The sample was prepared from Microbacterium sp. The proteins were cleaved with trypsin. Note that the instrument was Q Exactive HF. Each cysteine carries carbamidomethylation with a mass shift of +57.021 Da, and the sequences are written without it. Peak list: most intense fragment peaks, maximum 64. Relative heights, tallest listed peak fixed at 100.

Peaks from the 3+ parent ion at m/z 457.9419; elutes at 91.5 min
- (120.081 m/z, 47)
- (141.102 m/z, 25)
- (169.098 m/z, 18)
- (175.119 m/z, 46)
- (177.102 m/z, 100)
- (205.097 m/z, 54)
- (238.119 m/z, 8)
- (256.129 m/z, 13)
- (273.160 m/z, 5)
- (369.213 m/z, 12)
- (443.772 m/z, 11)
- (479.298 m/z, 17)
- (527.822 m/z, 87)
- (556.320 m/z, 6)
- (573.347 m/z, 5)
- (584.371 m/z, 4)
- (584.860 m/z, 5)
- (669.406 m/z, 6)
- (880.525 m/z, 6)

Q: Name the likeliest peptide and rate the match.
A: {"GFLPASLIELRR": "99%"}

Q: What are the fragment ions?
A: {"120.08": "F immonium", "141.10": "internal PA-CO", "169.10": "internal PA", "175.12": "y_1", "177.10": "a_2", "205.10": "b_2", "238.12": "internal PAS-H2O", "256.13": "internal PAS", "369.21": "internal LPAS", "479.30": "y_8^2+", "527.82": "y_9^2+", "556.32": "y_4-NH3", "573.35": "y_4", "584.37": "y_10^2+", "669.41": "y_5-NH3"}

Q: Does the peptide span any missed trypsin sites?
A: Cleavage was missed after R11, for a total of 1.

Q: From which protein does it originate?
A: Small ribosomal subunit protein bS1 (rpsA, A0A147FBD4, Microbacterium testaceum), residues 148 to 159 (not unique: other genes encoding it, 2).